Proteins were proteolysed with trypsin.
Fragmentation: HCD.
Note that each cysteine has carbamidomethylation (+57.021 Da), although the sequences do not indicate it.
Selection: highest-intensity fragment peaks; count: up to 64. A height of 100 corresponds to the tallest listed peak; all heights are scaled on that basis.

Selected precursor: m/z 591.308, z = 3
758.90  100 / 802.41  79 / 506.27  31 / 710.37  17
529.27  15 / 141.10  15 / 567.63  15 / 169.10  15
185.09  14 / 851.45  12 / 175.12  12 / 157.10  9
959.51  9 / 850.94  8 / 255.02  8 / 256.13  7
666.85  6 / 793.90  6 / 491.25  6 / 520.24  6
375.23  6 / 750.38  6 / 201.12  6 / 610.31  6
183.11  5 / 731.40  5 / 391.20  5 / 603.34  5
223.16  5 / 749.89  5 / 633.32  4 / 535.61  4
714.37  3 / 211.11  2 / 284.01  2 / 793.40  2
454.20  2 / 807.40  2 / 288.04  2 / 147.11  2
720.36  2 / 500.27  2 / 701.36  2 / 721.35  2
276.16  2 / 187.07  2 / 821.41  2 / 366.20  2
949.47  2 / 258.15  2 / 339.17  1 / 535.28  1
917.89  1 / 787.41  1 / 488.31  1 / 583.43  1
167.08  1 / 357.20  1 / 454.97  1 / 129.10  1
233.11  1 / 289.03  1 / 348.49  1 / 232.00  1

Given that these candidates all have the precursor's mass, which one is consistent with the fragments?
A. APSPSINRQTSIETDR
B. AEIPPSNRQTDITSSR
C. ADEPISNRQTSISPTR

Choice A (APSPSINRQTSIETDR). Matched b and y fragment ions: 14 for A, 2 for B and 4 for C.

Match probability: 0.99
Fragment matches:
y13(2+) 758.90
y14(2+) 802.41
y13(3+) 506.27
y12(2+) 710.37
a2 141.10
y15(3+) 567.63
b2 169.10
internal-PS 185.09
y15(2+) isotope 851.45
y1 175.12
internal-PS-28 157.10
y15(2+) 850.94
b3 256.13
y11(2+) 666.85
y14-17(2+) 793.90
y4 520.24
y13-17(2+) 750.38
internal-SI 201.12
y10(2+) 610.31
internal-SI-18 183.11
y3 391.20
y13-18(2+) 749.89
y14-18(2+) 793.40
y6 720.36
internal-NRQT 500.27
y12-18(2+) 701.36
y7 821.41
y8 949.47
y14(3+) 535.28
internal-PS-18 167.08